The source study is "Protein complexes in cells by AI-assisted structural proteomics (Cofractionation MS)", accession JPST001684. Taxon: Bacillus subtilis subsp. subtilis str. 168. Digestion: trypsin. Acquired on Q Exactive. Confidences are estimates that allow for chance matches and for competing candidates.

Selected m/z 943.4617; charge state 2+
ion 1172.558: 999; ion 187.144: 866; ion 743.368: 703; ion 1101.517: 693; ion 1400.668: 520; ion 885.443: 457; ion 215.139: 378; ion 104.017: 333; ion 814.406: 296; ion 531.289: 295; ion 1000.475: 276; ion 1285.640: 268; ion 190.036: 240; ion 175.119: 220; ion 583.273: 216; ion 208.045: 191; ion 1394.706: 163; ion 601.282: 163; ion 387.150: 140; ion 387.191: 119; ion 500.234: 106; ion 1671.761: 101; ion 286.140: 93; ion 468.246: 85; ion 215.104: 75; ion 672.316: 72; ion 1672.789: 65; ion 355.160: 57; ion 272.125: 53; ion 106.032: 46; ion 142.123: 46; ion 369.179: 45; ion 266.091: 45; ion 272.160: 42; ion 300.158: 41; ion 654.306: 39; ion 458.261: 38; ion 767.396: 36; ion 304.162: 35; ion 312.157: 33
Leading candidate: TIGDVDIATDAAPDQVER - confident, 99%
Molecular formula: C78H128N22O32
Theoretical neutral mass: 1884.9065 Da
Mass error: +1.2 ppm
Bonds covered: 14 of 17
Measured neutral mass: 1884.909 Da
Residues the ladder does not order: T1-I2, P13-D14, Q15-V16
Annotated peaks:
ion 1172.558: 999 y11; ion 187.144: 866 a2; ion 743.368: 703 y6; ion 1101.517: 693 y10; ion 1400.668: 520 y13; ion 885.443: 457 y8; ion 215.139: 378 b2; ion 104.017: 333 unknown; ion 814.406: 296 y7; ion 531.289: 295 y4; ion 1000.475: 276 y9; ion 1285.640: 268 y12; ion 190.036: 240 unknown; ion 175.119: 220 y1; ion 583.273: 216 b6-18; ion 208.045: 191 unknown; ion 1394.706: 163 unknown; ion 601.282: 163 b6; ion 387.150: 140 int GDVD; ion 387.191: 119 b4; ion 500.234: 106 unknown; ion 1671.761: 101 unknown; ion 286.140: 93 int IGD; ion 468.246: 85 b5-18; ion 215.104: 75 int DV; ion 672.316: 72 unknown; ion 1672.789: 65 unknown; ion 355.160: 57 int DAAP; ion 272.125: 53 int GDV; ion 106.032: 46 unknown; ion 142.123: 46 unknown; ion 369.179: 45 b4-18; ion 266.091: 45 unknown; ion 272.160: 42 b3; ion 300.158: 41 int DIA; ion 654.306: 39 unknown; ion 458.261: 38 unknown; ion 767.396: 36 b8-18; ion 304.162: 35 y2; ion 312.157: 33 unknown